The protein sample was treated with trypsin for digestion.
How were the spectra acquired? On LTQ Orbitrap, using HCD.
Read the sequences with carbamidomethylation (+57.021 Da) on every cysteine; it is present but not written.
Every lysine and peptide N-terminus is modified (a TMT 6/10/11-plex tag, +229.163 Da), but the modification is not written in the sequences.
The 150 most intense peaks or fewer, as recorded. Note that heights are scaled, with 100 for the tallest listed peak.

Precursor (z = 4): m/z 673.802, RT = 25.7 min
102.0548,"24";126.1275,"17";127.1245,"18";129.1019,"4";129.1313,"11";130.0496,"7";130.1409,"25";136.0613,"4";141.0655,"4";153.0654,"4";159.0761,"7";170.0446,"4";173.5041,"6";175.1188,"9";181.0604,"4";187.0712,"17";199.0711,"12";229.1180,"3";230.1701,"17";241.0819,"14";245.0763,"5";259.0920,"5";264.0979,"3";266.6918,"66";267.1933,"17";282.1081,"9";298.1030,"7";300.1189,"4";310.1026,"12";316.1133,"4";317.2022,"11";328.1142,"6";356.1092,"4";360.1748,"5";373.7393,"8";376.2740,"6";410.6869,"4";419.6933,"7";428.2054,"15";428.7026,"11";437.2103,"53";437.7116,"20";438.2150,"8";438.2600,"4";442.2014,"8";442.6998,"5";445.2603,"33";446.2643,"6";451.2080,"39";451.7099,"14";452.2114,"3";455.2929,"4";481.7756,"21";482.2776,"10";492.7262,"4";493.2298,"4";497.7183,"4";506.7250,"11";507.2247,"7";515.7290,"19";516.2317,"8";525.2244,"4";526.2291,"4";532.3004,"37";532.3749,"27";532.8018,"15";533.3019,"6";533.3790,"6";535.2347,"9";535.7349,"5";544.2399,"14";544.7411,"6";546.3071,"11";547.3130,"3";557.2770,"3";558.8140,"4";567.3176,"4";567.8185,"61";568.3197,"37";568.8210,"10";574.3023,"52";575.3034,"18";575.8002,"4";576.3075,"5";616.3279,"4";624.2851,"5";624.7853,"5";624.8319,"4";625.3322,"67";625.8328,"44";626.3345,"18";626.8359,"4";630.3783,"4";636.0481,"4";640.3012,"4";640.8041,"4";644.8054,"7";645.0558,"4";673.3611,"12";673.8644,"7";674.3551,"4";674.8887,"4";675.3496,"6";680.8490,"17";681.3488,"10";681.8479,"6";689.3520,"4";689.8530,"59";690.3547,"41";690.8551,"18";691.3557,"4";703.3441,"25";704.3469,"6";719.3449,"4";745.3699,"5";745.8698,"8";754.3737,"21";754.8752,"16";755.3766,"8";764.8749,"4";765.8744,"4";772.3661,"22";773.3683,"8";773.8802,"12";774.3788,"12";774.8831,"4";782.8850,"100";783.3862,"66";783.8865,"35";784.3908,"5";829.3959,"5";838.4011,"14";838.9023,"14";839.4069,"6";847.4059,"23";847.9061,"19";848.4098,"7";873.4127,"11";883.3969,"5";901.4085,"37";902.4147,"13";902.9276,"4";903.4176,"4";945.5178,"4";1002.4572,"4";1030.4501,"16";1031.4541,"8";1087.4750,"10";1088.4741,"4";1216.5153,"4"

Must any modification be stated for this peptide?
Yes, it bears phosphorylation on S5.

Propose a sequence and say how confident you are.
SQEES[Phospho]EEGEEDATSEVDKR
ID confidence: near certain

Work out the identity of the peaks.
* 782.89 = y12++
* 625.33 = y9++
* 266.69 = y2++
* 783.39 = y12++ iso1
* 567.82 = y8++
* 689.85 = y10++
* 574.30 = b3
* 625.83 = y9++ iso1
* 690.35 = y10++ iso1
* 568.32 = y8++ iso1
* 901.41 = b6-H3PO4
* 532.30 = y7++
* 783.89 = y12++ iso2
* 445.26 = b2
* 532.37 = y2
* 130.14 = reporter
* 703.34 = b4
* 102.05 = imm(E)
* 847.41 = y13++
* 772.37 = b5-H3PO4
* 481.78 = y6++
* 754.37 = y11++
* 847.91 = y13++ iso1
* 626.33 = y9++ iso2
* 575.30 = b3 iso1
* 127.12 = reporter
* 690.86 = y10++ iso2
* 680.85 = y10-H2O++
* 126.13 = reporter
* 230.17 = whole tag
* 187.07 = internal EG
* 267.19 = y2++ iso1
* 754.88 = y11++ iso1
* 1030.45 = b7-H3PO4
* 532.80 = y7++ iso1
* 838.40 = y13-H2O++
* 241.08 = internal EE-H2O
* 838.90 = y13-H2O++ iso1
* 902.41 = b6-H3PO4 iso1
* 773.88 = y12-H2O++
* 774.38 = y12-H2O++ iso1
* 317.20 = b1
* 546.31 = a3
* 129.13 = reporter
* 681.35 = y10-H2O++ iso1
* 568.82 = y8++ iso2
* 482.28 = y6++ iso1
* 1087.48 = b8-H3PO4
* 175.12 = y1
* 373.74 = y4++
* 1031.45 = b7-H3PO4 iso1
* 773.37 = b5-H3PO4 iso1
* 755.38 = y11++ iso2
* 745.87 = y11-H2O++ iso1
* 159.08 = internal EG-CO
* 298.10 = internal EEG-H2O
* 848.41 = y13++ iso2
* 704.35 = b4 iso1
* 446.26 = b2 iso1
* 839.41 = y13-H2O++ iso2
* 533.30 = y7++ iso2
* 675.35 = a4
* 533.38 = y2 iso1
* 681.85 = y10-H2O++ iso2
* 259.09 = internal EE
* 745.37 = y11-H2O++
* 784.39 = y12++ iso3
* 576.31 = b3 iso2
* 245.08 = internal ED
* 316.11 = internal EEG
* 774.88 = y12-H2O++ iso2
* 616.33 = y9-H2O++
* 626.84 = y9++ iso3
* 630.38 = y3-NH3
* 945.52 = y6-NH3
* 1088.47 = b8-H3PO4 iso1
* 903.42 = b6-H3PO4 iso2
* 691.36 = y10++ iso3
* 1216.52 = b9-H3PO4
* 902.93 = y14-H2O++
* 438.26 = y5++
* 558.81 = y8-H2O++
* 557.28 = b3-NH3
* 229.12 = internal EV
* 547.31 = a3 iso1

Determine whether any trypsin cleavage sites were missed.
1 in total, after K18.

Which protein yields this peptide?
Secretogranin-1 (CHGB, P05060), residues 259 to 277.